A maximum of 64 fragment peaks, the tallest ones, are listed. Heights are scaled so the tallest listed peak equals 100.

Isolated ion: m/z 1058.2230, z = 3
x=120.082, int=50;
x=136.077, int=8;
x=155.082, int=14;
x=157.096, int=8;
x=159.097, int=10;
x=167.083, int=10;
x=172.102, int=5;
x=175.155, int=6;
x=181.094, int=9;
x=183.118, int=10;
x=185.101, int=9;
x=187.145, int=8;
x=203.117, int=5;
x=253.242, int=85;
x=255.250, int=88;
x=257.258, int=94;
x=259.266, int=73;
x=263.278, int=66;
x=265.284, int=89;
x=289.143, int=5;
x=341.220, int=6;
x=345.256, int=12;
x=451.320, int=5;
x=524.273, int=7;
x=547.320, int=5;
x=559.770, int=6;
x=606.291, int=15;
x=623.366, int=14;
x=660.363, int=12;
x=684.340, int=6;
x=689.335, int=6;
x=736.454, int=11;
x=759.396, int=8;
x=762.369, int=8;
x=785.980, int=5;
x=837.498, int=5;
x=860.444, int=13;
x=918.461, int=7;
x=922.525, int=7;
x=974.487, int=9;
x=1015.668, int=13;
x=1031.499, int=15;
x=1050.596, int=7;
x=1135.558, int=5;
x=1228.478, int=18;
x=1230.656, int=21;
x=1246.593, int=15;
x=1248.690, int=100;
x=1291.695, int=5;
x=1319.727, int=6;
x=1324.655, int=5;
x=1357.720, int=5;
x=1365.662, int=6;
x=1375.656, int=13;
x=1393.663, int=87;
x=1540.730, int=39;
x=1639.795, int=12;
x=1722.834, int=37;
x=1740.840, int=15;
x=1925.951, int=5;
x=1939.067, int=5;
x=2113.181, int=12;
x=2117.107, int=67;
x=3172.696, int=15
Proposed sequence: [TMTpro]-NAGPDTNGSQFFVTLAPTQWLDGK[TMTpro]
Estimated confidence: firm
Mods: a TMTpro tag on the N-terminus and a TMTpro tag on K24; Matched intensity: 36%; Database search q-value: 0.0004; Source protein: Peptidyl-prolyl cis-trans isomerase (Ppil1, G3HKD0); Protein positions: 102-125; Species: Cricetulus griseus; Cleavage: one end was not made by the enzyme; Order not shown by the fragments: N1-G3, P4-D5, S9-Q10, P17-T18, D22-G23
Peak annotations: 451.320 y(1); 623.366 y(3); 736.454 y(4); 922.525 y(5); 1050.596 y(6); 1248.690 y(8); 1319.727 y(9); 660.363 y(9)^2; 547.320 b(3); 759.396 b(5); 860.444 b(6); 974.487 b(7); 1031.499 b(8); 1246.593 b(10); 1393.663 b(11); 1540.730 b(12); 1639.795 b(13); 1740.840 b(14); 1375.656 b(11)-H2O; 1722.834 b(14)-H2O; 1365.662 a(11); 120.082 imm(F)

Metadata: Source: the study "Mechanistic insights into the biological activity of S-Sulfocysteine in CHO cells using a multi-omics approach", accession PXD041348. Sampled organism(s): Cricetulus griseus. Sample details: run type: fraction series; strain: CHO-K1 GS; material: cells; extract: tryptic peptides, high pH reversed-phase fraction; fraction: fraction 4. The proteins were cleaved with trypsin. The instrument in this experiment was timsTOF Pro.